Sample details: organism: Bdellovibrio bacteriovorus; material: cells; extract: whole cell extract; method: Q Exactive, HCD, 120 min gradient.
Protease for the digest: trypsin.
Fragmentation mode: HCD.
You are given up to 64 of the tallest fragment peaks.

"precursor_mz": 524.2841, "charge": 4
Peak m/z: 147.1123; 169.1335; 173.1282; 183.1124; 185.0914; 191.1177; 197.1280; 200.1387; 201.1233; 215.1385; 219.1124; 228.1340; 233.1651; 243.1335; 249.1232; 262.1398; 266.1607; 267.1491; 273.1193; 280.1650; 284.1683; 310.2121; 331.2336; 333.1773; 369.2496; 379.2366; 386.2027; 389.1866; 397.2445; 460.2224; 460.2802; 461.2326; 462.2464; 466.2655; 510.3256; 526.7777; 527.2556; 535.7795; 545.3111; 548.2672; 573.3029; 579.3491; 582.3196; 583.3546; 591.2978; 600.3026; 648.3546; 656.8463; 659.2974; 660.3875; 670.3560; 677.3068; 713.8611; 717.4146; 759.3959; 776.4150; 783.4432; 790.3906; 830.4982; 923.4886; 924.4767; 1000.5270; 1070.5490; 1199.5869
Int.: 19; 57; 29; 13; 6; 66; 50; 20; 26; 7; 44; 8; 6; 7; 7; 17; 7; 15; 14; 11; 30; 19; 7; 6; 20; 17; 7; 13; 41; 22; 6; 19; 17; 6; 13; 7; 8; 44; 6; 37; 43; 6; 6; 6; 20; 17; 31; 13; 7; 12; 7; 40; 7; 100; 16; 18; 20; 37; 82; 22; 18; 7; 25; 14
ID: ISPVISANLEFFQHNLHK (99%)
Modifications: none
Molecular formula: C97H148N26O26
Calculated mass: 2093.1058 Da
Error: +0.7 ppm
Intensity explained: 40%
Bond coverage: 12 of 17
Neutral mass: 2093.107 Da
Annotated peaks:
y1 147.1123
a2 173.1282
b2-H2O 183.1124
b2 201.1233
y2-H2O 266.1607
y2-NH3 267.1491
internal SAN 273.1193
b3-H2O 280.1650
y2 284.1683
internal PVI 310.2121
a4 369.2496
b4-H2O 379.2366
internal ISAN 386.2027
b4 397.2445
y7²⁺ 462.2464
b5 510.3256
y8²⁺ 535.7795
b6-H2O 579.3491
internal PVISAN 582.3196
y9-H2O²⁺ 591.2978
y9²⁺ 600.3026
y5 648.3546
y10²⁺ 656.8463
y11²⁺ 713.8611
y6-NH3 759.3959
y6 776.4150
y7 923.4886
y8 1070.5490
y9 1199.5869
Probable co-eluting peptide: AFLGSLEALK/2 at m/z 524.81, with b2 219.1124, y3 331.2336, y6 660.3875, y7 717.4146, y8 830.4982